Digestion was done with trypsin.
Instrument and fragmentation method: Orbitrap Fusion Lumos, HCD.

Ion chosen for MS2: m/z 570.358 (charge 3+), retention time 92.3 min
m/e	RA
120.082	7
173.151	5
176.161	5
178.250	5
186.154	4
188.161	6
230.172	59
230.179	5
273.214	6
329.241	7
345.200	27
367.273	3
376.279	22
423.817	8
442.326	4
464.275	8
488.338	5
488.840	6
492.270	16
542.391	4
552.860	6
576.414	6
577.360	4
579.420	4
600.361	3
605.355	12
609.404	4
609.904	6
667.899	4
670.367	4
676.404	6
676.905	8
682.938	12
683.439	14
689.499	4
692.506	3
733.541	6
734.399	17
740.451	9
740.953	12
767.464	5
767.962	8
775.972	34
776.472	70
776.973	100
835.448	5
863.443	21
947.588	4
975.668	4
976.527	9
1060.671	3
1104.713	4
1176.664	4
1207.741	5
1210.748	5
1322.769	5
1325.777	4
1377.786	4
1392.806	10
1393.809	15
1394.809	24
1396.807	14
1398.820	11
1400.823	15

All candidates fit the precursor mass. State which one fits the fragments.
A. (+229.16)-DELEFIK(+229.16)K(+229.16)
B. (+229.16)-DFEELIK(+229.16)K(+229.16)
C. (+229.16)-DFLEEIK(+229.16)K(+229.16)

Choose C, (+229.16)-DFLEEIK(+229.16)K(+229.16).

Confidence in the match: firm, 99%
Peaks accounted for: immonium F 120.082, cleaved tag 230.172, b1 345.200, y2^2 367.273, y1 376.279, y3^2 423.817, a2 464.275, y4^2 488.338, b2 492.270, y5^2 552.860, a3 577.360, b3 605.355, y6^2 609.404, y6^2 13C 609.904, y7^2 682.938, y7^2 13C 683.439, y2 733.541, b4 734.399, a5 835.448, b5 863.443, y4 975.668, b6 976.527, y5 1104.713